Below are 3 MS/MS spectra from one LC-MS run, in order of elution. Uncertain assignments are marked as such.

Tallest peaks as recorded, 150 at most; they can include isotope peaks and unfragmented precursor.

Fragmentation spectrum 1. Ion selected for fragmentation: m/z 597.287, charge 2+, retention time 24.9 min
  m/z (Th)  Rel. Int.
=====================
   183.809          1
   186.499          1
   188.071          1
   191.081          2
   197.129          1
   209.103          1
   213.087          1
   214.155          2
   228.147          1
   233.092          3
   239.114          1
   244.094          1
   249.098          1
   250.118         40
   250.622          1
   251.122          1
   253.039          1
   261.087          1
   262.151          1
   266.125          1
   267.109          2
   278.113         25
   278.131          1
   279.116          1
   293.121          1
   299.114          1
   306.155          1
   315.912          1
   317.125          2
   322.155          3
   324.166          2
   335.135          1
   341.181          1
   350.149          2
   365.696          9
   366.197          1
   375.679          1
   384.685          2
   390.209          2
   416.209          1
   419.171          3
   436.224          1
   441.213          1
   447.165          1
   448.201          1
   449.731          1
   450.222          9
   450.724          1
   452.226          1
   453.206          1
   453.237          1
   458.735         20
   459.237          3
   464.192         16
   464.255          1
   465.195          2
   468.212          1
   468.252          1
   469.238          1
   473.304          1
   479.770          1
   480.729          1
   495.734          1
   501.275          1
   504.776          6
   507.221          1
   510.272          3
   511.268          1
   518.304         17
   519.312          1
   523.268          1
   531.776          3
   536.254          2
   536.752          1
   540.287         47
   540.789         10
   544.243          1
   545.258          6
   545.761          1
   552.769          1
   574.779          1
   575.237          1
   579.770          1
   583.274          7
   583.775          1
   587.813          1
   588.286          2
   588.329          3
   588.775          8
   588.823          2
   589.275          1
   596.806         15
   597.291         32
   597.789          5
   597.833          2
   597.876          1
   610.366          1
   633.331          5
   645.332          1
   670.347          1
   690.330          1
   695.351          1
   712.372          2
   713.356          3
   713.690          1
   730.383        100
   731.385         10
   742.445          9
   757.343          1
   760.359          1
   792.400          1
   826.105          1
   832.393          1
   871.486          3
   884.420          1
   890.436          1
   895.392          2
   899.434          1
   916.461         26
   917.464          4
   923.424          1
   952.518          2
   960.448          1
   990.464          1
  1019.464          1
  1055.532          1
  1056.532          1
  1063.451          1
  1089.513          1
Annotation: y(2) +SR at 262.151, y(3) +Q at 390.209, y(4) +K at 518.304, y(5) +D at 633.331, y(6) +P at 730.383, y(6)²⁺ at 365.696, y(7) +W at 916.461, y(7)²⁺ at 458.735, b(2) +NY at 278.113, b(3) +W at 464.192, b(8) at 1019.464, y(4)-NH3 at 501.275, y(6)-H2O at 712.372, y(6)-NH3 at 713.356, y(7)-NH3 at 899.434, y(7)-H2O²⁺ at 449.731, y(7)-NH3²⁺ at 450.222, b(2)-NH3 at 261.087, b(3)-NH3 at 447.165, a(2) at 250.118, p-H2O²⁺ at 588.286, p-NH3²⁺ at 588.775, p²⁺ at 597.291, internal PD at 213.087, internal YW-CO at 322.155, internal PDK at 341.181, internal YW at 350.149, internal PDKQ at 469.238, a(2) M+1 at 251.122, b(2) M+1 at 279.116, y(6)²⁺ M+1 at 366.197, y(7)-NH3²⁺ M+1 at 450.724, y(7)²⁺ M+1 at 459.237, b(3) M+1 at 465.195, y(4) M+1 at 519.312, p-NH3²⁺ M+1 at 589.275, p²⁺ M+1 at 597.789, y(6) M+1 at 731.385, y(7) M+1 at 917.464
Suggested sequence: NYWPDKQSR
Estimated probability: 0.95
Theoretical neutral mass: 1192.5625 Da | Bonds covered: 7 of 8 | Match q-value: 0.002

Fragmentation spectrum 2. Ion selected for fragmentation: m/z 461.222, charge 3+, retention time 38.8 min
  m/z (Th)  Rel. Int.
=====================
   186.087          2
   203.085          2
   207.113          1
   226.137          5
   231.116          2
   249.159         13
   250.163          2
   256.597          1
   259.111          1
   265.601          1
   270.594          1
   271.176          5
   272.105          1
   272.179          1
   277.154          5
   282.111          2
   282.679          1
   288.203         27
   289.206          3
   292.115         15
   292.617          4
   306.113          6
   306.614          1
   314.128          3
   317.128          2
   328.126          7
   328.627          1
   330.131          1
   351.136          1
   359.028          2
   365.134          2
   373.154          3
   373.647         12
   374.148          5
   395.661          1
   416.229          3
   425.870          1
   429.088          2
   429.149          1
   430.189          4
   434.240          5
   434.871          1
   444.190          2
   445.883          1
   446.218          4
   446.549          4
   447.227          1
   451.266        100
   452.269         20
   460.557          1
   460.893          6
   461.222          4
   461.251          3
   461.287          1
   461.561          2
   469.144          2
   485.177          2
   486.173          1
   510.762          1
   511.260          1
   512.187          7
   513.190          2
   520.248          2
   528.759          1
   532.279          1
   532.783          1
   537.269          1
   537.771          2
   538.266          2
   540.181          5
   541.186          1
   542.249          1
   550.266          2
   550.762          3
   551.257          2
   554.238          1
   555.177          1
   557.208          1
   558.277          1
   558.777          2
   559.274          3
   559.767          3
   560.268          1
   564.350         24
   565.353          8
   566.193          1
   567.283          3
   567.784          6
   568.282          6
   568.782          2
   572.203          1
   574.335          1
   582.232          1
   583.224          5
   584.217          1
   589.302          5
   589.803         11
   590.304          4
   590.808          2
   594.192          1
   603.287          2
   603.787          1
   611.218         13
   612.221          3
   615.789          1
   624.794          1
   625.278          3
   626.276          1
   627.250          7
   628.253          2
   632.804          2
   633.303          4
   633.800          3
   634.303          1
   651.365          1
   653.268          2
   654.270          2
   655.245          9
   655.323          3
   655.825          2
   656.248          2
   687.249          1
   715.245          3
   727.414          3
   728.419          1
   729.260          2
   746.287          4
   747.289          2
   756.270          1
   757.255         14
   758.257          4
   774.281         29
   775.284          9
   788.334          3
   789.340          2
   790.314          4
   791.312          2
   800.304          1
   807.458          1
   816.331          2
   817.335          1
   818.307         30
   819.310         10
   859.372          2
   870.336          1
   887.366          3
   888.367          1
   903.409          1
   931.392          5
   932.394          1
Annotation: -
Suggested sequence: unknown

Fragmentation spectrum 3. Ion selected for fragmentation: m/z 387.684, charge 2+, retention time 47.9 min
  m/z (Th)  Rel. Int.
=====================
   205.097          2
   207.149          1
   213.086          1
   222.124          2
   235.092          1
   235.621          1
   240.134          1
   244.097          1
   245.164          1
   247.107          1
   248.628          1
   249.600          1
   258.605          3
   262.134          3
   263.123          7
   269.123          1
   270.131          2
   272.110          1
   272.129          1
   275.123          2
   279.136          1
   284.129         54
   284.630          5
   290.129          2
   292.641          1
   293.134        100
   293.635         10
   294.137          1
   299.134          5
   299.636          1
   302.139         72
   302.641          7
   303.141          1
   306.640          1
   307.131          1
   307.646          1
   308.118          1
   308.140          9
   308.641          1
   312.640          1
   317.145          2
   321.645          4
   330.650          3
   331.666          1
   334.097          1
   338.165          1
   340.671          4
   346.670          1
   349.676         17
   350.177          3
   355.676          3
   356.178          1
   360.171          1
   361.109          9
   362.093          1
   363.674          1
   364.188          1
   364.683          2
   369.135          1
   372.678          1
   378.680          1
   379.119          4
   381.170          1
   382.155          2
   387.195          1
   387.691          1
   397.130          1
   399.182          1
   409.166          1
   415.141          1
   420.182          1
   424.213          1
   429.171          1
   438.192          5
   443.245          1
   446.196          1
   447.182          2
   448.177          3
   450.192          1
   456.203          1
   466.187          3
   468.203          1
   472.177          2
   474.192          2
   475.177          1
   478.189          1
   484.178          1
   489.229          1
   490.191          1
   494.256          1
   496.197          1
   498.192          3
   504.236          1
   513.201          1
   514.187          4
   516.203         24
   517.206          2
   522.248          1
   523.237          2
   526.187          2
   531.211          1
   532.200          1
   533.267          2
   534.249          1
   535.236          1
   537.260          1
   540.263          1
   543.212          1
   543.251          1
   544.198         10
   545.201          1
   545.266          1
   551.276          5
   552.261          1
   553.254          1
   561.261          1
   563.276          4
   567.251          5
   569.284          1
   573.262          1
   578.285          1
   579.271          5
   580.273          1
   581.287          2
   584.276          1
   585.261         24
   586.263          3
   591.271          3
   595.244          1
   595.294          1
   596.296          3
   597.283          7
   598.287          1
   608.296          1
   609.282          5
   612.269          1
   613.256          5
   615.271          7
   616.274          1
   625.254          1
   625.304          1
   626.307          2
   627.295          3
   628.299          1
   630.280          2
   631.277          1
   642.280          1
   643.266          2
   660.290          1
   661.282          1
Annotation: -
Suggested sequence: no confident match

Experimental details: organism=Thermochaetoides thermophila. Conditions of this sample: material: purified mitochondrial complex I. Peptides were generated by digestion with trypsin. Instrument: Orbitrap Fusion Lumos (fragmentation by HCD).